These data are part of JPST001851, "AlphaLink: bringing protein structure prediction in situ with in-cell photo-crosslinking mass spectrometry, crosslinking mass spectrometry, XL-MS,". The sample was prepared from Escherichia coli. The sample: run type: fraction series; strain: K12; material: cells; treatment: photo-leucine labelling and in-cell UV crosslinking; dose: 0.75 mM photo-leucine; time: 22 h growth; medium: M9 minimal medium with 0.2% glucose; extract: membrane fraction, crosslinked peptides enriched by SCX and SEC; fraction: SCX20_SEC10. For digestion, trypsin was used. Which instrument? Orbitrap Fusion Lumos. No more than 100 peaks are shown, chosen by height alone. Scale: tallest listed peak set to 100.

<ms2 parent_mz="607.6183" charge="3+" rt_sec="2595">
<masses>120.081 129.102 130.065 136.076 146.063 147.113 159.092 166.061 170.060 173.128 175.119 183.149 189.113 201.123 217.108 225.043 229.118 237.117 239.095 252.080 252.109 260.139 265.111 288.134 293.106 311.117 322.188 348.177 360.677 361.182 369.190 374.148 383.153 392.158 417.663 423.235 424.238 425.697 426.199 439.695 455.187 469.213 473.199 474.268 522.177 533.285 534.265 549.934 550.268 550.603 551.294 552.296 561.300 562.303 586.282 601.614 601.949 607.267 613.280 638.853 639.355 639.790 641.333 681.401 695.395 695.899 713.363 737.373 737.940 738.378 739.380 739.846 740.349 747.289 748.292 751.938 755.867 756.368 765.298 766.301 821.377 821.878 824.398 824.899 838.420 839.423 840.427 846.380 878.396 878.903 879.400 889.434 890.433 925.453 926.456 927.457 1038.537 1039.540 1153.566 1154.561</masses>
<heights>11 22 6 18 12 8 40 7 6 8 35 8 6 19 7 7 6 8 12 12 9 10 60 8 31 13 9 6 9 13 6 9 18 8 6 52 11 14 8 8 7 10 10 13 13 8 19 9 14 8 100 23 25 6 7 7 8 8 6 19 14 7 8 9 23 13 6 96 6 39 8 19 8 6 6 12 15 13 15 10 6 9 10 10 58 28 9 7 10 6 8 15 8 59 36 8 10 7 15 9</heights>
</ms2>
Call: [+42.0106]-MHNDKDLSTWQTFR
P(correct): 0.99
Alternative assignments: none close
Elemental formula: C79H117N23O25S; Theoretical neutral mass: 1819.8312 Da; Bond coverage: 12 of 13; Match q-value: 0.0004; Protein match: ATP-dependent lipid A-core flippase (msbA, P60753); Residues: 1-14; Order not fixed by the main ion series: N3-D4
Assigned peaks:
551.294	y4
737.373	y5
925.453	y7
838.420	y6
423.235	y3
159.092	imm W
738.378	y5 13C
926.456	y7 13C
175.119	y1
293.106	b2-H2O
839.423	y6 13C
552.296	y4 13C
534.265	y4-NH3
201.123	LS internal
383.153	b6-H2O^2
1153.566	y9
755.867	y12^2
765.298	b6-H2O
550.268	y13^3 13C
756.368	y12^2 13C
311.117	b2
522.177	b4-H2O
146.063	a1
120.081	imm F
424.238	y3 13C
1038.537	y8
473.199	NDKD internal
824.899	y13^2 13C
260.139	TW-CO internal
766.301	b6-H2O 13C
824.398	y13^2
322.188	y2
840.427	y6 13C2
549.934	y13^3
1154.561	y9 13C
360.677	y5-NH3^2
252.109	HN internal
288.134	TW internal
533.285	y4-H2O
641.333	y10^2
173.128	LS-CO internal
550.603	y13^3 13C2
739.380	y5 13C2
392.158	b6^2
927.457	y7 13C2
439.695	b7-H2O^2
601.949	prec-H2O^3 13C
1039.540	y8 13C
601.614	prec-H2O^3
229.118	DL internal
369.190	y5^2